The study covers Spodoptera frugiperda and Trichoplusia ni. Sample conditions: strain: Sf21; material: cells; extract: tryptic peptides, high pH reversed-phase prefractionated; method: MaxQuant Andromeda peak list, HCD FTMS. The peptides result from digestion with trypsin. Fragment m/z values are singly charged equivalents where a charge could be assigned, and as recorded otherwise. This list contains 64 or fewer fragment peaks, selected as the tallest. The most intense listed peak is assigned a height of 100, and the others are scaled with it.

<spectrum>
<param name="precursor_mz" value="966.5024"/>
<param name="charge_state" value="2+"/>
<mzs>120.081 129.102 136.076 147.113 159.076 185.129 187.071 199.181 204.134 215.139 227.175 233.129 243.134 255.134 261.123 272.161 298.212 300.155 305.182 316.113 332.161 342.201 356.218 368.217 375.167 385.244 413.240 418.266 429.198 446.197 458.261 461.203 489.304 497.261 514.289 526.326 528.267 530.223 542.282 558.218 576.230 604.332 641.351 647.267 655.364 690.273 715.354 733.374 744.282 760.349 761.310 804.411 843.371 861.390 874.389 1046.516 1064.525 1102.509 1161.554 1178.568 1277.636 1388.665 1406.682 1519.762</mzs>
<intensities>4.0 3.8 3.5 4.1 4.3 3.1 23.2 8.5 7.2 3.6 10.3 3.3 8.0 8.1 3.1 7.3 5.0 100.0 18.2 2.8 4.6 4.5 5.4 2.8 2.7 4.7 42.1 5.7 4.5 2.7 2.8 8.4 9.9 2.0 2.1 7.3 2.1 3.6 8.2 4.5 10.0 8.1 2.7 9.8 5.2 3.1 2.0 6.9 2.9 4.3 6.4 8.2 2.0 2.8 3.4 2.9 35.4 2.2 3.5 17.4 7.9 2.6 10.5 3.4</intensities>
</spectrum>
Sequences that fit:
1. DALLIEVNPYAEDAITGK (prob. 50%)
2. DALLIEVNPYAEDALTGK (prob. 50%)
Measured neutral mass: 1930.990 Da
Annotated peaks, assuming the first: 300.155 (b3), 413.240 (b4), 1064.525 (y10), 187.071 (b2), 305.182 (y3), 1178.568 (y11), 1406.682 (y13), 227.175 (int. LL), 576.230 (int. PYAED), 489.304 (y5), 647.267 (int. PYAEDA), 199.181 (int. LL-CO), 461.203 (int. PYAE), 804.411 (y8), 604.332 (y6), 243.134 (int. IE), 1277.636 (y12), 526.326 (b5), 272.161 (a3), 204.134 (y2), 733.374 (y7), 418.266 (y4), 356.218 (int. LIE), 655.364 (b6), 298.212 (int. ALL), 385.244 (a4), 332.161 (int. PYA), 429.198 (int. EDAI), 342.201 (int. IEV), 159.076 (a2), 147.113 (y1), 129.102 (y1-H2O), 215.139 (int. IT), 136.076 (imm Y), 1519.762 (y14), 233.129 (int. PY-CO), 261.123 (int. PY), 185.129 (int. AL), 1046.516 (y10-H2O), 316.113 (int. AED), 375.167 (int. NPY), 1388.665 (y13-H2O)